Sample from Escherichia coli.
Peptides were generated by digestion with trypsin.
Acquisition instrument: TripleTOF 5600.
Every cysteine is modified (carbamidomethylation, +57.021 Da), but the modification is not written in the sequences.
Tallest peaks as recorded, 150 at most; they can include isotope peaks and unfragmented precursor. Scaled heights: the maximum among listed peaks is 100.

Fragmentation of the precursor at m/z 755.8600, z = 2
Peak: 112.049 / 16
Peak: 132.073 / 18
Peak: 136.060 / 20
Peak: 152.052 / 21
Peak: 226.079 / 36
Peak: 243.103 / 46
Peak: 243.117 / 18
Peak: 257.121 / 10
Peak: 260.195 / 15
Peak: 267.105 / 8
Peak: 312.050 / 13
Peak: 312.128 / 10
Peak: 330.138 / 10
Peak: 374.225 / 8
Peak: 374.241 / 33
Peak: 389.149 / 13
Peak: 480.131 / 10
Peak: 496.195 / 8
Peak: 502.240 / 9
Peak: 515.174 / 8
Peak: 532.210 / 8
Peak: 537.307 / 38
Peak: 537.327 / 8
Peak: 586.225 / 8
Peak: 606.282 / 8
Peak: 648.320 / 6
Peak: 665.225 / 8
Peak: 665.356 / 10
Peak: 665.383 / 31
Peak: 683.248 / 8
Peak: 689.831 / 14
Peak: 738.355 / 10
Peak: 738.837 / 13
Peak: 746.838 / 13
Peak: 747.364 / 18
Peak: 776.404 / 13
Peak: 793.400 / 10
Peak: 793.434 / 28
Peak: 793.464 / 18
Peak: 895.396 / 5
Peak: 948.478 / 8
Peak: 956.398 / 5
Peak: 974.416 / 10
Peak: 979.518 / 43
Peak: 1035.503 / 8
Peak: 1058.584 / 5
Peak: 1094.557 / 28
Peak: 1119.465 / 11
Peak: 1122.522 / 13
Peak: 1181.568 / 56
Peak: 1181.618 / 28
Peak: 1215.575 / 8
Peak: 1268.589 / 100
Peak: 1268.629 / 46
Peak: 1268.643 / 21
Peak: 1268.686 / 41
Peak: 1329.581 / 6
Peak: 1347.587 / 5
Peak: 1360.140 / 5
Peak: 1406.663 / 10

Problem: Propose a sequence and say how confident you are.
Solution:
1. NQSSDWQQYNIK | almost certain

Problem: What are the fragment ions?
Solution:
226.08 b2-17
260.20 y2
312.13 b3-18
330.14 b3
374.24 y3
389.15 int. SDW
515.17 b5-17
532.21 b5
537.31 y4
665.36 y5
689.83 y11-18^2
746.84 parent-18^2
776.40 y6-17
793.43 y6
956.40 b8-18
974.42 b8
979.52 y7
1119.47 b9-18
1181.57 y9
1268.59 y10
1347.59 b11-17

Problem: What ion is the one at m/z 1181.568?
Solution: m/z: 1181.568 | Ion: y9 | Description: the last 9 residues (SDWQQYNIK), charge 1+

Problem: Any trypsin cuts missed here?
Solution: No.

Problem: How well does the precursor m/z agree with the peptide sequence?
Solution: theoretical_mz=755.8497; error=+13.6 ppm.

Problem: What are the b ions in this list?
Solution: b3, b5 and b8.